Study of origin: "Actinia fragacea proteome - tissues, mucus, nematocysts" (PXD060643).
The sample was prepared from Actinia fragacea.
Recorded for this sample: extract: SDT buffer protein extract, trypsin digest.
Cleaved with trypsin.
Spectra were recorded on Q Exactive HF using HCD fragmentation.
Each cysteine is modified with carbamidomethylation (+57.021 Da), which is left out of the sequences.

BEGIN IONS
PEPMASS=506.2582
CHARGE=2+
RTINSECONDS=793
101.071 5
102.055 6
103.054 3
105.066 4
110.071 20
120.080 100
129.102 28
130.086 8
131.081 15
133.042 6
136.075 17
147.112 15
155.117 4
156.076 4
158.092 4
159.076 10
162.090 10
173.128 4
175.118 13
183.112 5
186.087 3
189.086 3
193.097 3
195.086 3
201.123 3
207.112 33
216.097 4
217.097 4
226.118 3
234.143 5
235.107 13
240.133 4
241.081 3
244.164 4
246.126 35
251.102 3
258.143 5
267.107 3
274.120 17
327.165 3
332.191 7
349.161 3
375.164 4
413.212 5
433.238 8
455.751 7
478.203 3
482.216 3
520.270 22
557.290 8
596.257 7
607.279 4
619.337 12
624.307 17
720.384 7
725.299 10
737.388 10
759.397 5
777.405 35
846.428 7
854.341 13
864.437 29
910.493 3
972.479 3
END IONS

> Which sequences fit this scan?
FSGTVSTGQK [firm, 99%]

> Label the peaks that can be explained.
120.080: imm. F
777.405: y8
207.112: a2
864.437: y9
129.102: y1-18
520.270: y5
274.120: b3-18
147.112: y1
131.081: internal GT-28
235.107: b2
619.337: y6
159.076: internal GT
433.238: y4
130.086: y1-17
720.384: y7
332.191: y3
846.428: y9-18
258.143: y2-17
183.112: internal TV-18
101.071: imm. Q
759.397: y8-18
375.164: b4-18
217.097: b2-18
158.092: internal GQ-28
173.128: internal TV-28
189.086: internal ST
186.087: internal GQ
201.123: internal TV